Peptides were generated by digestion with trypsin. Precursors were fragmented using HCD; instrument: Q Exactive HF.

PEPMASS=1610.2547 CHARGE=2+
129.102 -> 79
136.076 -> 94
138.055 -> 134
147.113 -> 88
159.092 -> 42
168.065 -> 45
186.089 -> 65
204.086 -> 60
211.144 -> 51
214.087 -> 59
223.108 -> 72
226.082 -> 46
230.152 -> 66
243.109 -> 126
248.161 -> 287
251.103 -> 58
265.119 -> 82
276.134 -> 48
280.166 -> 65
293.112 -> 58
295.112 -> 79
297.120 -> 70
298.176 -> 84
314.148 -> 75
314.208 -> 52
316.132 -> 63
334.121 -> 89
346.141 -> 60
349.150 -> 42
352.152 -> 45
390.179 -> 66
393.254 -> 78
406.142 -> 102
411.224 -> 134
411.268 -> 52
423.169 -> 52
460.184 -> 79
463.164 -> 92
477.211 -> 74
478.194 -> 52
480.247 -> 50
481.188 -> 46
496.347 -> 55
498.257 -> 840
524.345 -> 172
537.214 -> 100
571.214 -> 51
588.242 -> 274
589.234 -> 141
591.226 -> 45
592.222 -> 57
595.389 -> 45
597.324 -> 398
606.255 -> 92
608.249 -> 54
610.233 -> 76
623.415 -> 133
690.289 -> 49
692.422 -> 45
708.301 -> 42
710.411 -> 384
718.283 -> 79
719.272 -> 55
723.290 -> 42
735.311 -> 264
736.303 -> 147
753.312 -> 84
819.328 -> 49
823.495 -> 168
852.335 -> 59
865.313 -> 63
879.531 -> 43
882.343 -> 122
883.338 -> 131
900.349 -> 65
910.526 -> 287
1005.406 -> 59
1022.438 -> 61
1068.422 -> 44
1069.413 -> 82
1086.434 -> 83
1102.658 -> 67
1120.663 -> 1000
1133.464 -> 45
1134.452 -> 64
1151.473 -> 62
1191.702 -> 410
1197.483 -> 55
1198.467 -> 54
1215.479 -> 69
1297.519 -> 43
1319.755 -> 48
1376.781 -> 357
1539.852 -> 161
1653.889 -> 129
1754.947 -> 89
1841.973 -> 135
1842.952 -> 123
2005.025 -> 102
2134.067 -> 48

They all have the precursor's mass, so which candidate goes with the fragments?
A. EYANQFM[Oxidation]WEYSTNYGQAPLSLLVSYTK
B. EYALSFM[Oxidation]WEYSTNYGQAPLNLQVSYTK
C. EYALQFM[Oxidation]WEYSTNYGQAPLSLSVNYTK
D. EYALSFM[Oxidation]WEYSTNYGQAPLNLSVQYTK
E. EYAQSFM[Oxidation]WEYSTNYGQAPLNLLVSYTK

The answer is EYANQFM[Oxidation]WEYSTNYGQAPLSLLVSYTK, option A. Matched ions (b and y): 25 for A, 6 for B, 5 for C, 4 for D and 8 for E.

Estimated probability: 99%
Fragment assignments:
- y10, 1120.66
- y4, 498.26
- y11, 1191.70
- y5, 597.32
- y6, 710.41
- y13, 1376.78
- y8, 910.53
- y2, 248.16
- b5-18, 588.24
- b6-18, 735.31
- int PLSLL, 524.35
- y7, 823.50
- y14, 1539.85
- b6-17, 736.30
- b5-17, 589.23
- y17, 1841.97
- y3, 411.22
- int PLSLLV, 623.42
- b7-17, 883.34
- y15, 1653.89
- int NQ, 243.11
- b7-18, 882.34
- y18, 2005.03
- int NQFM[Oxidation], 537.21
- Y immonium, 136.08
- b5, 606.26
- int M[Oxidation]WE, 463.16
- int M[Oxidation]W, 334.12
- y16, 1754.95
- y1, 147.11
- int PLS, 298.18
- b6, 753.31
- b8, 1086.43
- a2, 265.12
- b8-17, 1069.41
- int FM[Oxidation], 295.11
- b4-18, 460.18
- y1-18, 129.10
- int FM[Oxidation]WE, 610.23
- int ANQ, 314.15
- int YANQ, 477.21
- int YS-28, 223.11
- b9, 1215.48
- y10-18, 1102.66
- y2-18, 230.15
- int NQF, 390.18
- b7, 900.35
- int AN, 186.09
- int PLS-18, 280.17
- int WE, 316.13
- b8-64, 1022.44
- b3-18, 346.14
- b2, 293.11
- int YS, 251.10
- b9-18, 1197.48
- b9-17, 1198.47
- int LSL, 314.21
- b4, 478.19
- int QFM[Oxidation], 423.17
- int PL, 211.14
- y4-18, 480.25
- int QF, 276.13
- y12, 1319.76
- y19, 2134.07
- int FM[Oxidation]W, 481.19
- int YST, 352.15
- b8-18, 1068.42
- W immonium, 159.09
- int YAN, 349.15